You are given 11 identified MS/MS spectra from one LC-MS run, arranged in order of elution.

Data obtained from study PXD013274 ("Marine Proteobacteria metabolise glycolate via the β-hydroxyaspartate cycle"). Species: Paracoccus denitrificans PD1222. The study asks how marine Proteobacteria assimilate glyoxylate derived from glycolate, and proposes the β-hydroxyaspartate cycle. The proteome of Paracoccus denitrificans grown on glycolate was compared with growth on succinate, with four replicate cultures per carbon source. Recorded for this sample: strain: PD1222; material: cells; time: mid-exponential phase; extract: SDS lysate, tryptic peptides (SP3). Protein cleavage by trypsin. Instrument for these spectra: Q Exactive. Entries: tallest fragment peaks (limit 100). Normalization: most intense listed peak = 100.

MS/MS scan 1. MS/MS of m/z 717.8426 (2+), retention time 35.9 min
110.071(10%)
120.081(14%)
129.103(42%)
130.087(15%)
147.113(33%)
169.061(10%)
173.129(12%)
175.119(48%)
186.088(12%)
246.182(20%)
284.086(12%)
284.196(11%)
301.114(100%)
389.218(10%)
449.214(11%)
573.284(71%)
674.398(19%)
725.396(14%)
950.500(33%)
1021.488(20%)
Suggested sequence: ANDLPDHVPDDVK, highly likely
What each peak is: immonium H (110.07), y1-H2O (129.10), y1-NH3 (130.09), y1 (147.11), b2-NH3 (169.06), b2 (186.09), y2 (246.18), b3-NH3 (284.09), b3 (301.11), internal-PDHV (449.21), y5 (573.28), y9 (1021.49)

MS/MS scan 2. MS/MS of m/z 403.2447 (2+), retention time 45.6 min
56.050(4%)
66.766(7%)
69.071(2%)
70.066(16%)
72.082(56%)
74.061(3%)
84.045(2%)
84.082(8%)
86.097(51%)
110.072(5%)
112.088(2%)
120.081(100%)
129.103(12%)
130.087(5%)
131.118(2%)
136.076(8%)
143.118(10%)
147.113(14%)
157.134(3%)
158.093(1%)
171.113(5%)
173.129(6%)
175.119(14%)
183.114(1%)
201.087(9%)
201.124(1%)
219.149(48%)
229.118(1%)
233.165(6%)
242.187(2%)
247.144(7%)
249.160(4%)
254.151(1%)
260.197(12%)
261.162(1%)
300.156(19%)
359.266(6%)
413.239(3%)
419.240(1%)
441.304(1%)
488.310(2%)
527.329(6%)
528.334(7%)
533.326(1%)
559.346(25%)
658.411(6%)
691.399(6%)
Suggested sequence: FVAEVLK, almost certain
What each peak is: immonium V (72.08), immonium E-H2O (84.05), immonium K-NH3 (84.08), immonium L/I (86.10), immonium F (120.08), y1-H2O (129.10), y1-NH3 (130.09), internal-VA-CO (143.12), y1 (147.11), internal-VA (171.11), internal-AE (201.09), internal-EV-CO (201.12), a2 (219.15), internal-EV (229.12), y2-H2O (242.19), b2 (247.14), y2 (260.20), internal-VAE (300.16), y3 (359.27), internal-AEVL (413.24), y4 (488.31), y5 (559.35), y6 (658.41)

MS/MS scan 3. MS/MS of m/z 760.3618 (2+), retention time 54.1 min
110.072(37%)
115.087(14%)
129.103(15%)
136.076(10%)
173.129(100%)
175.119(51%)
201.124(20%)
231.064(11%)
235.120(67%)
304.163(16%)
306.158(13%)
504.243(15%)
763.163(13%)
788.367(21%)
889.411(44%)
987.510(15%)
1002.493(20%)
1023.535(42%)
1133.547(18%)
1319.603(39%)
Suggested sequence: TVGEMLTFHAEER, almost certain
What each peak is: immonium H (110.07), a2 (173.13), y1 (175.12), b2 (201.12), y2 (304.16), y4 (504.24), y6 (788.37), y7 (889.41), y8 (1002.49), y9 (1133.55), y11 (1319.60)

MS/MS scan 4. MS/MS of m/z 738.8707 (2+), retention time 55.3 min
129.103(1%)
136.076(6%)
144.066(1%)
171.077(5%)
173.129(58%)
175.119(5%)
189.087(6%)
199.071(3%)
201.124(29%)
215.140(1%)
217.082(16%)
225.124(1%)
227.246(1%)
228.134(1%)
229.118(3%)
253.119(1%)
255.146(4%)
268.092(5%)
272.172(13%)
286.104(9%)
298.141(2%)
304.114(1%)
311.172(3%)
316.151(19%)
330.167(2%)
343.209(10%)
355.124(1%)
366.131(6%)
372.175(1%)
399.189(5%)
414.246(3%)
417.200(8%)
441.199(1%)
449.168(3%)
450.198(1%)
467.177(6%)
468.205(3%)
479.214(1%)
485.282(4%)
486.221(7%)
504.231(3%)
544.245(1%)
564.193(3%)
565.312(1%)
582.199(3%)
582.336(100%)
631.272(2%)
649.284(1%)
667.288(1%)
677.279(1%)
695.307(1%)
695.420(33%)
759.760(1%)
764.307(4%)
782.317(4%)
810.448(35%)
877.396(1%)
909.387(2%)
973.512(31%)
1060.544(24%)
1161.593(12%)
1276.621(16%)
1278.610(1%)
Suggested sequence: SLDTSYDIPAAAPR, almost certain
What each peak is: immonium Y (136.08), internal-TS-H2O (171.08), a2 (173.13), y1 (175.12), internal-TS (189.09), internal-DT-H2O (199.07), b2 (201.12), internal-DT (217.08), internal-LD (229.12), y2-NH3 (255.15), y2 (272.17), internal-DTS-H2O (286.10), b3-H2O (298.14), internal-DTS (304.11), internal-PAAA (311.17), b3 (316.15), internal-LDT (330.17), y3 (343.21), internal-SYD (366.13), b4-H2O (399.19), y4 (414.25), b4 (417.20), internal-DTSY (467.18), internal-SYDI (479.21), y5 (485.28), b5-H2O (486.22), b5 (504.23), y6-NH3 (565.31), y6 (582.34), b6-H2O (649.28), b6 (667.29), y7 (695.42), b7-H2O (764.31), b7 (782.32), y8 (810.45), b8-H2O (877.40), y9 (973.51), y10 (1060.54), y11 (1161.59), y12 (1276.62)

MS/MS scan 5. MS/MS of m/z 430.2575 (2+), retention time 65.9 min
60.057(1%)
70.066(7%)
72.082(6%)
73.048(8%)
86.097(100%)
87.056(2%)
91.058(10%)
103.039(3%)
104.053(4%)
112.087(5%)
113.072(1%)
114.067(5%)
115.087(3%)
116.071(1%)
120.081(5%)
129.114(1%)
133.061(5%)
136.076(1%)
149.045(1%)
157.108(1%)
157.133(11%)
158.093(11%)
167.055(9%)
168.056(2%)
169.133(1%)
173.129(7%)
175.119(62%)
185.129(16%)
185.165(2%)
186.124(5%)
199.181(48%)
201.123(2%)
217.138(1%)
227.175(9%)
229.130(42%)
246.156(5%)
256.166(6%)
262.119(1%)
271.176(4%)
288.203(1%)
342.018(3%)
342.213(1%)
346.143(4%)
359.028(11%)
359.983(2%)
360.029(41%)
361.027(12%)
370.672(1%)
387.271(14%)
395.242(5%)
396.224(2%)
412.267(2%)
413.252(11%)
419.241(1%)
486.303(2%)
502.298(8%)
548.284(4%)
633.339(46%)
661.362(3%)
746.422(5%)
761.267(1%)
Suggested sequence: LIMDVIR, almost certain
What each peak is: immonium V (72.08), immonium L/I (86.10), immonium M (104.05), immonium R-NH3 (112.09), immonium R (129.11), y1-H2O (157.11), y1-NH3 (158.09), y1 (175.12), a2 (199.18), b2 (227.18), y2-NH3 (271.18), y2 (288.20), internal-MDV (346.14), y3 (387.27), y4 (502.30), y5 (633.34), y6 (746.42)

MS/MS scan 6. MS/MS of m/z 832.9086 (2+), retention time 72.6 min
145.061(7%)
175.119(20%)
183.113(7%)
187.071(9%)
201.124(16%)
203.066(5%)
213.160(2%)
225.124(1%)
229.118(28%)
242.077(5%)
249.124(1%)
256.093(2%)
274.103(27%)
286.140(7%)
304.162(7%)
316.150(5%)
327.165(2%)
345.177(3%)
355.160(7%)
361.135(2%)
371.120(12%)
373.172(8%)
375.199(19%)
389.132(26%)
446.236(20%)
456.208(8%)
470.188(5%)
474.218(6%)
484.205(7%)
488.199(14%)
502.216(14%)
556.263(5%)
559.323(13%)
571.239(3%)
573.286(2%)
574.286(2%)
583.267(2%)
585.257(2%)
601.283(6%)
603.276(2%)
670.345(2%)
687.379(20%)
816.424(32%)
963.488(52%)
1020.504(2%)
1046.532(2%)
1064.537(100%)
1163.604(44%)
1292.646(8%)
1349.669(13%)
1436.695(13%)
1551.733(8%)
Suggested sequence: IDSGEVTFEQLAAER, almost certain
What each peak is: internal-SG (145.06), y1 (175.12), internal-GE (187.07), a2 (201.12), internal-DS (203.07), b2 (229.12), internal-TF (249.12), internal-SGE-H2O (256.09), internal-SGE (274.10), internal-GEV (286.14), y2 (304.16), b3 (316.15), a4 (345.18), b4-H2O (355.16), b4 (373.17), y3 (375.20), internal-DSGE (389.13), y4 (446.24), a5 (474.22), b5-H2O (484.21), b5 (502.22), y5 (559.32), a6 (573.29), b6-H2O (583.27), b6 (601.28), y6 (687.38), y7 (816.42), y8 (963.49), y9-H2O (1046.53), y9 (1064.54), y10 (1163.60), y11 (1292.65), y12 (1349.67), y13 (1436.70), y14 (1551.73)

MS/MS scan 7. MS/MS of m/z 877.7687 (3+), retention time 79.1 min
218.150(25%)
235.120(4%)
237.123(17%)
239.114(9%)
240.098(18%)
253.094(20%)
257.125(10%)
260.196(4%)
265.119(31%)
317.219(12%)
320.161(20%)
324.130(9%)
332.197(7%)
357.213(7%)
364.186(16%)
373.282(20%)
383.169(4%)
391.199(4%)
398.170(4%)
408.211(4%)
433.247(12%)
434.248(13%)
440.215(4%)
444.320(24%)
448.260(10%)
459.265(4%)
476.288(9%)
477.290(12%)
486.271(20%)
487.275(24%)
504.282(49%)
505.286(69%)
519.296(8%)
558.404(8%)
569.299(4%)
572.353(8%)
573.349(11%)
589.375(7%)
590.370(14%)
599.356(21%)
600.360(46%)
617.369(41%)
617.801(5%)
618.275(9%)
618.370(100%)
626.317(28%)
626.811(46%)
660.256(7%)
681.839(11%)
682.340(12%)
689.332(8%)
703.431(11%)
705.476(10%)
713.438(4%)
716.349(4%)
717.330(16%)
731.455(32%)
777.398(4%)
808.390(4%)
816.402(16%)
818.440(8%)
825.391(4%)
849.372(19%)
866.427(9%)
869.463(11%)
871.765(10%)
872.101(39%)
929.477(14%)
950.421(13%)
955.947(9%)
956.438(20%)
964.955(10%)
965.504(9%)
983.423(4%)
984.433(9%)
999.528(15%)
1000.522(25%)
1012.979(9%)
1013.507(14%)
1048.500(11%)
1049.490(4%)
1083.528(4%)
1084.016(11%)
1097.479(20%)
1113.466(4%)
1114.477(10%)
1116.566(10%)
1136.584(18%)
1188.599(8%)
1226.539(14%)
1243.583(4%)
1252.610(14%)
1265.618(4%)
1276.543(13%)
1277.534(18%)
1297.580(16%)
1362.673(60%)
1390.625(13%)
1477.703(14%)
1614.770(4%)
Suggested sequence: QQGSPHVVLAHDPEGNFDIAAMVAK, almost certain
What each peak is: y2 (218.15), b2-H2O (239.11), b2-NH3 (240.10), b2 (257.13), y3 (317.22), internal-AHD (324.13), b4-H2O (383.17), internal-PEGN (398.17), b8-H2O++ (408.21), y4 (448.26), y5 (519.30), b11-NH3++ (569.30), b12-H2O++ (626.32), b12-NH3++ (626.81), y13++ (681.84), y13++ isotope (682.34), b7-H2O (716.35), b7-NH3 (717.33), b8-NH3 (816.40), y8 (818.44), b16-NH3++ (825.39), precursor-H2O+++ (871.77), precursor-NH3+++ (872.10), b9-NH3 (929.48), b18-H2O++ (955.95), b18-NH3++ (956.44), b18++ (964.96), y9 (965.50), b10-H2O (999.53), b10-NH3 (1000.52), b19-NH3++ (1012.98), b20-NH3++ (1048.50), b21-H2O++ (1083.53), b21-NH3++ (1084.02), y11 (1136.58), b12-NH3 (1252.61), y12 (1265.62), y13 (1362.67), y14 (1477.70), y15 (1614.77)

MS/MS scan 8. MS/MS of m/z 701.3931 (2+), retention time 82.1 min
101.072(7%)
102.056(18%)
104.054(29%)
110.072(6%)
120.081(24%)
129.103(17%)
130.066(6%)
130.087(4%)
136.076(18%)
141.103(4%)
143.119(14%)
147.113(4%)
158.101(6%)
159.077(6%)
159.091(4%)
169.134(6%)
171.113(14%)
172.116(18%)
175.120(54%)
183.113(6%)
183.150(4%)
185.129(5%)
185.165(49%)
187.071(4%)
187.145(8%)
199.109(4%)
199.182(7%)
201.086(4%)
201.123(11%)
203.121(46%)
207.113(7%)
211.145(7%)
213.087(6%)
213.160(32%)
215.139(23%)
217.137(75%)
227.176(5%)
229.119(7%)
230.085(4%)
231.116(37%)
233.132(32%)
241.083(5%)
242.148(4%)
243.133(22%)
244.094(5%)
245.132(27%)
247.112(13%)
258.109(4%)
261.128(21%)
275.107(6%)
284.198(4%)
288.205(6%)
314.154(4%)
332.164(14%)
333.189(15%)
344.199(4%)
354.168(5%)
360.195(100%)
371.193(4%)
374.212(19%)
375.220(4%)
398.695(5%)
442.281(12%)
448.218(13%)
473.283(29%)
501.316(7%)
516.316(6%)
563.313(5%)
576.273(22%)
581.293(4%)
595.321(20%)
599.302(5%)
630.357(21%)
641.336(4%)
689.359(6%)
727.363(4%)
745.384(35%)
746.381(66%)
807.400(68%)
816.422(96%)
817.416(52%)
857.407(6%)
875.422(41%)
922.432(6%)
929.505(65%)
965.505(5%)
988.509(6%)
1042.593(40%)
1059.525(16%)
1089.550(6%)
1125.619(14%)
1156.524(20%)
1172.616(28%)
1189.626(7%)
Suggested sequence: IVM(ox)LLADEVNIR, almost certain
What each peak is: immonium E (102.06), immonium M (104.05), y1 (175.12), a2 (185.17), b2 (213.16), y2 (288.21), b3 (360.20), internal-M(ox)LL (374.21), b4 (473.28), y4 (501.32), y10-CH4SO++ (563.31), y10++ (595.32), y5 (630.36), y6 (745.38), y7 (816.42), y8 (929.51), y9 (1042.59), y10 (1189.63)
Probably co-isolated: QELLDQSAETLEGLQDSAR (3+), giving b2 (258.11), y3 (333.19), b3 (371.19), y4 (448.22), y5 (576.27), b5 (599.30), y6 (689.36), b6 (727.36), y7 (746.38), y8 (875.42), y9 (988.51), y10 (1089.55)

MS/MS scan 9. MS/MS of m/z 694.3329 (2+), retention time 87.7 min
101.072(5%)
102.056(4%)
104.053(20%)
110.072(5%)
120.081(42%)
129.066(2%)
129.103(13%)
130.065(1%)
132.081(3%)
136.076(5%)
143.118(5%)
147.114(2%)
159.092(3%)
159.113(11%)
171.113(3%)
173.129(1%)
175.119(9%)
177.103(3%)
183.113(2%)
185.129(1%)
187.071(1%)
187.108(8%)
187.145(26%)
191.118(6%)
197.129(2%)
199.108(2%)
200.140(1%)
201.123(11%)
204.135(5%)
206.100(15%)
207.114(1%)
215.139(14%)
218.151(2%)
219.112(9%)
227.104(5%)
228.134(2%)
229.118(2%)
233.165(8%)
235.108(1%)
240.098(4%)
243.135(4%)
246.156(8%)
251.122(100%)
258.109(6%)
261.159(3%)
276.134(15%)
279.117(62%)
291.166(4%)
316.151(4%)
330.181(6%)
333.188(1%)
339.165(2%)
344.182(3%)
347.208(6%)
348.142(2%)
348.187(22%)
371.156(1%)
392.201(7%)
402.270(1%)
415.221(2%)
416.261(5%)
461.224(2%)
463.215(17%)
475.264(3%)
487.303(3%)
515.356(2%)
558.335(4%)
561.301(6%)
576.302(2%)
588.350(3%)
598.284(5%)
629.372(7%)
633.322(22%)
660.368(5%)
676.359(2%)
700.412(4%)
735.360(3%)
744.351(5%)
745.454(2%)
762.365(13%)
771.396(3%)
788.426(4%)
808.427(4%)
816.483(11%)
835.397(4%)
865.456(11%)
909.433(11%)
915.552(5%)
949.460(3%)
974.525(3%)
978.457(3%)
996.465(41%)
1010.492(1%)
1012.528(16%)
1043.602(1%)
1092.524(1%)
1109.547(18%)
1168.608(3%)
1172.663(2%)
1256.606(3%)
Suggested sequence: MFISFEGIDGSGK, almost certain
What each peak is: immonium E (102.06), immonium M (104.05), immonium F (120.08), y1-H2O (129.10), internal-GI-CO (143.12), y1 (147.11), internal-GI (171.11), internal-IS-CO (173.13), internal-IS-H2O (183.11), internal-EG (187.07), y2-NH3 (187.11), internal-IS (201.12), y2 (204.14), internal-SF-CO (207.11), internal-ID (229.12), internal-FI-CO (233.17), internal-SF (235.11), a2 (251.12), internal-FI (261.16), b2 (279.12), y3 (291.17), y4-H2O (330.18), y4 (348.19), b3 (392.20), b4-H2O (461.22), y5 (463.22), y6 (576.30), y7 (633.32), y8-H2O (744.35), y8 (762.37), y9 (909.43), y10-H2O (978.46), y10 (996.47), y11-NH3 (1092.52), y11 (1109.55), y12 (1256.61)
Probably co-isolated: TLEQVATEIALAK (2+), giving b2 (215.14), y2 (218.15), b3 (344.18), y4 (402.27), y5 (515.36), y8 (816.48), y9 (915.55)

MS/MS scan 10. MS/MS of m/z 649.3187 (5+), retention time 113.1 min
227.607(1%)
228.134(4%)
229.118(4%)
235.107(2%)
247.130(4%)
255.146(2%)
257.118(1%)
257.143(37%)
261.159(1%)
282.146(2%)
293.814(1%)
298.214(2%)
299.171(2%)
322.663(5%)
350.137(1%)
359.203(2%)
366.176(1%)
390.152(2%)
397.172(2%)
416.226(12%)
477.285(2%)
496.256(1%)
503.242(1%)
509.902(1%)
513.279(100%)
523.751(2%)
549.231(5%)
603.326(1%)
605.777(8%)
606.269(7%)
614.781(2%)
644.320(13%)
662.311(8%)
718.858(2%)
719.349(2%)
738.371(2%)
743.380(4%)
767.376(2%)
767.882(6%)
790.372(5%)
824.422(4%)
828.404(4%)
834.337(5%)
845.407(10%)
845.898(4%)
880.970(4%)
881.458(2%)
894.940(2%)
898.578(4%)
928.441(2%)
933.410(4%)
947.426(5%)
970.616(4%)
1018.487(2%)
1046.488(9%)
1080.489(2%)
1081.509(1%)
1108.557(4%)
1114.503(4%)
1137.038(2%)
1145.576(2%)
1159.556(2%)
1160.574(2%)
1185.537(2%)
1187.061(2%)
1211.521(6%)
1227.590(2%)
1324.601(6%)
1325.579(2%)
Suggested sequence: QVADFC(cam)AAHDLILVSDEIHHDLVMPGSPR, highly likely
What each peak is: b2 (228.13), internal-DL (229.12), y2-NH3 (255.15), y5++ (257.14), b3-NH3 (282.15), b3 (299.17), y6++ (322.66), y3 (359.20), internal-HDL (366.18), internal-HHD (390.15), b4-NH3 (397.17), y4 (416.23), y5-NH3 (496.26), y5 (513.28), b10-H2O++ (549.23), b11-NH3++ (606.27), b11++ (614.78), y6 (644.32), b12-H2O++ (662.31), b13-H2O++ (718.86), b13-NH3++ (719.35), y15++ (845.41), y16++ (894.94), y10 (1108.56), b21-NH3++ (1185.54), b11-NH3 (1211.52), b12-NH3 (1324.60)

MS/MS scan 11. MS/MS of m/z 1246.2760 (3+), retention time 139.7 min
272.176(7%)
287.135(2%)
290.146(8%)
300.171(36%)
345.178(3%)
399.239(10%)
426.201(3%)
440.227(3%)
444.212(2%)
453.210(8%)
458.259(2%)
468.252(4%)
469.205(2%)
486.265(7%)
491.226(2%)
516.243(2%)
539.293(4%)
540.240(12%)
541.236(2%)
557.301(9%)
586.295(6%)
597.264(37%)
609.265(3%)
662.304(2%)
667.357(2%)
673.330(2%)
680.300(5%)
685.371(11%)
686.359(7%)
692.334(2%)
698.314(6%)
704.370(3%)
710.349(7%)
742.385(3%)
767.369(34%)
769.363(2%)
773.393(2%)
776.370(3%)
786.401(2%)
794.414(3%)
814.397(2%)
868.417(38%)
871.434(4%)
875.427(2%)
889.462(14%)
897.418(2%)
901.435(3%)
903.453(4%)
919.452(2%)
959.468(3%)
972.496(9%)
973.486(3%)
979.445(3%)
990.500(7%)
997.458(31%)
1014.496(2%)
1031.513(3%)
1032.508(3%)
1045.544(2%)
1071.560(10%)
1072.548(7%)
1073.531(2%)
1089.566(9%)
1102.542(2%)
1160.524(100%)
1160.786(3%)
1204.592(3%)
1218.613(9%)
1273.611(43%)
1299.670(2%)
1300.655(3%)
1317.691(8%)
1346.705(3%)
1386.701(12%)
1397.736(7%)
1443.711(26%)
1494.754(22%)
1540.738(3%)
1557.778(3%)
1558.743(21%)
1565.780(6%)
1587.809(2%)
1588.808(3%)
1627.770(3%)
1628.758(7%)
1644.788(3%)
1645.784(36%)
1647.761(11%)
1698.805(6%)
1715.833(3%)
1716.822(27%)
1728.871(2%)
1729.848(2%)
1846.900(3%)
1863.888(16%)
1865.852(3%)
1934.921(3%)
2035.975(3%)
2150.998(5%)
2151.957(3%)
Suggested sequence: LWVSAQGFTVEVGNVDTAFASNGLIYETGLGSYDR, almost certain
What each peak is: a2 (272.18), internal-SAQ (287.14), y2 (290.15), b2 (300.17), b3 (399.24), y8-NH3++ (426.20), y3 (453.21), b4-H2O (468.25), b4 (486.27), b5-H2O (539.29), y4 (540.24), b5 (557.30), y5 (597.26), b6-H2O (667.36), b6 (685.37), y6-H2O (692.33), y6 (710.35), b7 (742.39), y7 (767.37), y15-NH3++ (814.40), y8 (868.42), b8-H2O (871.43), b8 (889.46), b9-H2O (972.50), b9-NH3 (973.49), y9-H2O (979.45), b9 (990.50), y9 (997.46), b10-H2O (1071.56), b10-NH3 (1072.55), b10 (1089.57), y10 (1160.52), b11 (1218.61), y11 (1273.61), b12-H2O (1299.67), b12-NH3 (1300.66), b12 (1317.69), y12 (1386.70), y13 (1443.71), y14-NH3 (1540.74), y14 (1557.78), b15 (1587.81), b15 isotope (1588.81), y15-NH3 (1627.77), y15 (1644.79), y16-NH3 (1698.81), y16 (1715.83)